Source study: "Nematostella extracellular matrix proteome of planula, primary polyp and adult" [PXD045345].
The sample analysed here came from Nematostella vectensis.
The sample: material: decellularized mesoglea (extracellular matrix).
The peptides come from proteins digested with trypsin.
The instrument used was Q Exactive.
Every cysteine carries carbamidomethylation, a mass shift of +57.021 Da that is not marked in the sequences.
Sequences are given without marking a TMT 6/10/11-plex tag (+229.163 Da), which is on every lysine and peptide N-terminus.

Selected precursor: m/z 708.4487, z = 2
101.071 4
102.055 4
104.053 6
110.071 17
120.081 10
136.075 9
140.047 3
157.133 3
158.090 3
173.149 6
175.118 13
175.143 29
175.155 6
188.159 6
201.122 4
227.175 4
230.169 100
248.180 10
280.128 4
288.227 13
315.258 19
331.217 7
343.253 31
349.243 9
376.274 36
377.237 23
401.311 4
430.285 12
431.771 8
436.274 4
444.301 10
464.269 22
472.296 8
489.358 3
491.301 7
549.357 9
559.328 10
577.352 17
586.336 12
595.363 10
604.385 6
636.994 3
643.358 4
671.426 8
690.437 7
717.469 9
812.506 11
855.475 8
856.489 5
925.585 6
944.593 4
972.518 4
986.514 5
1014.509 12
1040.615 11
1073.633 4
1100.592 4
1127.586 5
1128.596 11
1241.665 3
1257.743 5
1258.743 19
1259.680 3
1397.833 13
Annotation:
imm(E): 102.055
cleaved tag: 230.169
a1: 315.258
b1: 343.253
y1: 376.274
a2: 444.301
b2: 472.296
y2: 491.301
b3: 586.336
y3: 604.385
y4: 717.469
b5: 812.506
b6: 925.585
y6: 944.593
b7: 1040.615
y7: 1073.633
Rank 1: LENILLDK 99%
Formula: C59[13C]8H116N12[15N]2O18
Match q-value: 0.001
Taxon: Nematostella vectensis
Observed mass: 1414.883 Da
Order taken from the database: none